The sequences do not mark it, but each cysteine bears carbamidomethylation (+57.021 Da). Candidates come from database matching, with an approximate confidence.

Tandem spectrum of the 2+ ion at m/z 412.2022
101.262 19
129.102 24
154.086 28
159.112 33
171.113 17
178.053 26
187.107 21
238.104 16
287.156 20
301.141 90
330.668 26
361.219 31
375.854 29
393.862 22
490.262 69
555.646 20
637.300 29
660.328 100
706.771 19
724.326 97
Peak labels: y3 +SVR at 361.219, y4 +E at 490.262, y5 +M[+15.9949] at 637.300, y6 +S at 724.326, b2 +VS at 187.107, y6-CH4SO at 660.328, a2 at 159.112
Shortlist:
  VSM[+15.9949]ESVR - firm
Chemical formula: C32H58N10O13S
Precursor error: -0.9 ppm
Share of listed intensity explained: 52%
Cleavages seen: 4 of 6
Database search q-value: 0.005
Protein: Alpha-2-macroglobulin-P (A2m, Q6GQT1)
Protein positions: 69-75
Precursor neutral mass: 822.390 Da
Order taken from the database: S5-R7

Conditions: The study's record names Homo sapiens and Mus musculus. 5 µl CSF digested with LysC/trypsin in deoxycholate buffer, reduced/alkylated, STAGE-tip C18 desalted; nanoLC C18 30 cm column, 200 min gradient, Q Exactive top-10 data-dependent acquisition, label-free quantification. Experimental condition: material: cerebrospinal fluid. The peptides result from digestion with trypsin. Fragment spectra were generated by HCD and measured on Q Exactive.